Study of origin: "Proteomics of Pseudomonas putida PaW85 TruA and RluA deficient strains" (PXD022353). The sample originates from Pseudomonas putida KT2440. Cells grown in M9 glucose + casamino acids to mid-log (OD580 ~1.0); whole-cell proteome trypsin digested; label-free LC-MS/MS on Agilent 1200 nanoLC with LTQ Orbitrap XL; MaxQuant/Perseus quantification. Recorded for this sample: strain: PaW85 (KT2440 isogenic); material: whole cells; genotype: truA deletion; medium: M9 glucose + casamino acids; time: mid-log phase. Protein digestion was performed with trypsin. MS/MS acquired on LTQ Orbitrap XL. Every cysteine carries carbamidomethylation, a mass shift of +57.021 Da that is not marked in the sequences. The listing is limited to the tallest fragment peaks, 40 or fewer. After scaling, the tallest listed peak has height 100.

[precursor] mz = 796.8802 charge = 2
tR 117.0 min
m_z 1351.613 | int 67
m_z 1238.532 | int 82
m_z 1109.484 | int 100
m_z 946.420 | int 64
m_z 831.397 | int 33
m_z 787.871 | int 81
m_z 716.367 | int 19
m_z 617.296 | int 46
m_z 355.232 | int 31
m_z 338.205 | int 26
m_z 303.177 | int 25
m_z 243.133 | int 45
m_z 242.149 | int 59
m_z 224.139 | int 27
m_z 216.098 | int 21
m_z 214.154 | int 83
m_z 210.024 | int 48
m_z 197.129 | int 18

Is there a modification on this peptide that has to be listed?
No modification to report.

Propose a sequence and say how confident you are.
QLLEYDDVANEQR
Confidence: secure, 99%

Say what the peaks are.
303.177: y2
617.296: y5
716.367: y6
831.397: y7
946.420: y8
1109.484: y9
1238.532: y10
1351.613: y11
242.149: b2
355.232: b3
224.139: b2-H2O
338.205: b3-NH3
214.154: a2
787.871: parent-H2O 2+
243.133: internal LE

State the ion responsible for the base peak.
The identity of the m/z 1109.484 peak is y9: the last 9 residues (YDDVANEQR), charge 1+.